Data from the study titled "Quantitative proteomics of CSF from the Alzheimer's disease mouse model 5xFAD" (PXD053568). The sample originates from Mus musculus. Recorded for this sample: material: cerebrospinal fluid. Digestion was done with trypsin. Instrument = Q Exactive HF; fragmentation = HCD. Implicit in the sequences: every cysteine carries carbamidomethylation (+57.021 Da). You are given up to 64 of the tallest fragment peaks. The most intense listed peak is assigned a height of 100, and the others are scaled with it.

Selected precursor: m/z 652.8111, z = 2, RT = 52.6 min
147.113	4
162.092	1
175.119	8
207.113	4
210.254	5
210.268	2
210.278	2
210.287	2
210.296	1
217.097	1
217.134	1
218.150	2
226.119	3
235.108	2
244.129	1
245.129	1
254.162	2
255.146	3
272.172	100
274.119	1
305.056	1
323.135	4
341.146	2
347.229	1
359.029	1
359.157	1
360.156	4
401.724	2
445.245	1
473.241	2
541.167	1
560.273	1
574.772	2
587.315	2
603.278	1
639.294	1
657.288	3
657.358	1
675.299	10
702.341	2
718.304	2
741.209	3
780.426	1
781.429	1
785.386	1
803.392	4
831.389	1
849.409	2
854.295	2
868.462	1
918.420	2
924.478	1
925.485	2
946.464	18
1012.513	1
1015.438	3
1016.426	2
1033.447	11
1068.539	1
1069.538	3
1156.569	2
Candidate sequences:
1. DDKPFDLSDPR (secure, 98%)
Modifications: none | Calculated mass: 1303.6044 Da | Explained intensity: 73% | Cleavages seen: 8 of 10 | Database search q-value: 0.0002 | Protein: Neural cell adhesion molecule L1-like protein (Chl1, P70232) | Location: 72-82 | Measured neutral mass: 1303.608 Da | Stretches of unproven order: D1-K3
Peak labels:
147.113	4 (?)
162.092	1 (?)
175.119	8 (y1)
207.113	4 (?)
210.254	5 (?)
210.268	2 (?)
210.278	2 (?)
210.287	2 (?)
210.296	1 (?)
217.097	1 (?)
217.134	1 (int. PF-CO)
218.150	2 (?)
226.119	3 (?)
235.108	2 (?)
244.129	1 (int. DK)
245.129	1 (int. PF)
254.162	2 (y2-H2O)
255.146	3 (y2-NH3)
272.172	100 (y2)
274.119	1 (?)
305.056	1 (?)
323.135	4 (?)
341.146	2 (b3-H2O)
347.229	1 (?)
359.029	1 (?)
359.157	1 (b3)
360.156	4 (int. PFD)
401.724	2 (?)
445.245	1 (?)
473.241	2 (int. PFDL)
541.167	1 (?)
560.273	1 (int. PFDLS)
574.772	2 (?)
587.315	2 (y5)
603.278	1 (b5)
639.294	1 (?)
657.288	3 (?)
657.358	1 (?)
675.299	10 (int. PFDLSD)
702.341	2 (y6)
718.304	2 (b6)
741.209	3 (?)
780.426	1 (?)
781.429	1 (?)
785.386	1 (?)
803.392	4 (a7)
831.389	1 (b7)
849.409	2 (y7)
854.295	2 (?)
868.462	1 (?)
918.420	2 (b8)
924.478	1 (?)
925.485	2 (?)
946.464	18 (y8)
1012.513	1 (?)
1015.438	3 (b9-H2O)
1016.426	2 (b9-NH3)
1033.447	11 (b9)
1068.539	1 (?)
1069.538	3 (?)
1156.569	2 (?)